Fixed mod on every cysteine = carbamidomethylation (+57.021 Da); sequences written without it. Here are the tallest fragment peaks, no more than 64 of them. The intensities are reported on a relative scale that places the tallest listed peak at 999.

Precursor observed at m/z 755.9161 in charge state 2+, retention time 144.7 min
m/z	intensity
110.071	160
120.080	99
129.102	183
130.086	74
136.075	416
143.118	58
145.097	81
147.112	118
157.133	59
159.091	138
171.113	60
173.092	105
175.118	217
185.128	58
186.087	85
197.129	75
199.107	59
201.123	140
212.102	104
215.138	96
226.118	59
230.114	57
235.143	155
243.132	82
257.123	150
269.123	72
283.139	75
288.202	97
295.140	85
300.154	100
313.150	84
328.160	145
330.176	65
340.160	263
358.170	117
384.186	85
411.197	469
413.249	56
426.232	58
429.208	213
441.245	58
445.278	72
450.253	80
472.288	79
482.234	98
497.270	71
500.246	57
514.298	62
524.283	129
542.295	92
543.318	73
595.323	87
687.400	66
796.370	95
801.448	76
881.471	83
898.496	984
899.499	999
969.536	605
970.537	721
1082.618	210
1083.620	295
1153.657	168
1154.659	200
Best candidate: TAGGAAIAPPTSLVER - high
Mods: none
Elemental formula: C65H111N19O22
Bond coverage: 8 of 15
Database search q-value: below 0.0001
Species: Danio rerio
Residues the ladder does not order: T1-A2, G4-A5, P10-E15
Peak assignments:
145.097 → a2+
157.133 → int(AI-CO)
171.113 → int(PT-CO)
173.092 → b2+
175.118 → y1+
185.128 → int(AI)
186.087 → int(AGG)
199.107 → int(PT)
201.123 → int(SL)
212.102 → b3-H2O+
230.114 → b3+
257.123 → int(AGGA)
269.123 → b4-H2O+
330.176 → a5+
340.160 → b5-H2O+
358.170 → b5+
411.197 → b6-H2O+
429.208 → b6+
441.245 → y8-NH3++
514.298 → a7+
524.283 → b7-H2O+
542.295 → b7+
595.323 → b8-H2O+
801.448 → y7+
881.471 → y8-NH3+
898.496 → y8+
899.499 → y8+ isotope
969.536 → y9+
970.537 → y9+ isotope
1082.618 → y10+
1153.657 → y11+
1154.659 → y11+ isotope

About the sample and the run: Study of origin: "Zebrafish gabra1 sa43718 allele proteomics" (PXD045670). Species of origin: Danio rerio. The sample: material: whole brain homogenate. The peptides come from proteins digested with trypsin. MS used: Q Exactive.